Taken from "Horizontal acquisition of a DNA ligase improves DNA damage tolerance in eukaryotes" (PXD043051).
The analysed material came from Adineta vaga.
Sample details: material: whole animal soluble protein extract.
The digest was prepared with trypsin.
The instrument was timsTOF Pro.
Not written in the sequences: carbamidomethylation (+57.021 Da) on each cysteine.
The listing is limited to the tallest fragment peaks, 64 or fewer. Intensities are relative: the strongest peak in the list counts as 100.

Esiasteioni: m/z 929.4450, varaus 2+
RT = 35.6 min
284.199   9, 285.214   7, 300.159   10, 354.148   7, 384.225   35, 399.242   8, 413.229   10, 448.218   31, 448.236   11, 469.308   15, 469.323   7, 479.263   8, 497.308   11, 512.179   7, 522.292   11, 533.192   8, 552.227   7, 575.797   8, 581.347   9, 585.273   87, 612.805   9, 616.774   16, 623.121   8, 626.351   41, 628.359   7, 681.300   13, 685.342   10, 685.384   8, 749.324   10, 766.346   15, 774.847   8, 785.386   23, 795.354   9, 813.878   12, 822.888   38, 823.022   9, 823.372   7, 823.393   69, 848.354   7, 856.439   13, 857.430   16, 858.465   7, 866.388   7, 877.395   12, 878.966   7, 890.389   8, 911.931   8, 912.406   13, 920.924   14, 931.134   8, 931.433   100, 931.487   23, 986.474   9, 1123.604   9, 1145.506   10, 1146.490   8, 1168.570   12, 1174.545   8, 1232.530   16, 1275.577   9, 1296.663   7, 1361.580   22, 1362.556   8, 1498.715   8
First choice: NVLGIESCEATVHSGER
Conf.: 99%
Could also be: none found
Intensity explained: 50%; Cleavages seen: 11 of 16; Measured neutral mass: 1856.875 Da
Matched peaks: internal LGI (284.199), internal GIE (300.159), b4 (384.225), y4 (448.218), b5 (497.308), y5 (585.273), y11++ (616.774), b6 (626.351), y12++ (681.300), y14++ (766.346), y7 (785.386), y15-H2O++ (813.878), y15++ (822.888), y15++ iso1 (823.393), y8 (856.439), parent-NH3++ (920.924), y10 (1145.506), b11 (1174.545), y11 (1232.530), y12 (1361.580)